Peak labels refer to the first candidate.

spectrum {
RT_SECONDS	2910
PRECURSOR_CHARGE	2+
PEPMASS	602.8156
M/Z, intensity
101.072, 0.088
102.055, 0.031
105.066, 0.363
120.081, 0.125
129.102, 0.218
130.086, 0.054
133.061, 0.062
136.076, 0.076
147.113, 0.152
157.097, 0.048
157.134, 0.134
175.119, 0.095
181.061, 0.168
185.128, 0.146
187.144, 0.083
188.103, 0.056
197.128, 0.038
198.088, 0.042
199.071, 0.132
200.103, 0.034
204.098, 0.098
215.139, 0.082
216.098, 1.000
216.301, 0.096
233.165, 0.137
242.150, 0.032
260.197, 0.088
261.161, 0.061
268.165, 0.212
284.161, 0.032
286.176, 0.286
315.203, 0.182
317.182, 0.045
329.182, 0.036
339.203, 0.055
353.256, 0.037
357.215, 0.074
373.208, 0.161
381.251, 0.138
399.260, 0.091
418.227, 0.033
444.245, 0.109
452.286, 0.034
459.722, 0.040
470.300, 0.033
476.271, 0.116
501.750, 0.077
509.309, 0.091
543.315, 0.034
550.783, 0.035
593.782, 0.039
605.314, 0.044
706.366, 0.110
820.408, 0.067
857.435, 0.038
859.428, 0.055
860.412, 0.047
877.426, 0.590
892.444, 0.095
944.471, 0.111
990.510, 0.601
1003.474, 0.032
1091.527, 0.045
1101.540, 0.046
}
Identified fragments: 147.113 (y1 +K); 373.208 (y3 +PE); 444.245 (y4 +A); 543.315 (y5 +V); 706.366 (y6 +Y); 892.444 (y8 +GE); 1091.527 (y10 +AQ); 185.128 (b2 +LA); 129.102 (y1-H2O); 130.086 (y1-NH3); 1003.474 (y9-NH3); 501.750 (y9-H2O 2+); 157.134 (a2); 101.072 (imm Q); 102.055 (imm E); 136.076 (imm Y)
Match: LAQGEYVAPEK, 90%
Modified residues: none | Chemical formula: C54H85N13O18 | Monoisotopic mass: 1203.6136 Da | Cleavages seen: 8 of 10

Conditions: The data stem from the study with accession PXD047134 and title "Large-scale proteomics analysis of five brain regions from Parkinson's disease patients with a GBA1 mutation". Organism of origin: Homo sapiens. Non-targeted proteomics of post-mortem brain tissue from Parkinson's disease patients with a GBA1 mutation, idiopathic Parkinson's disease patients and matched controls. The study asks how protein levels and pathways differ between these groups across five brain regions. The sample: material: brain tissue; clinical group: idiopathic Parkinson's disease. The enzyme used for digestion was trypsin. Instrument: Q Exactive HF (fragmentation by HCD).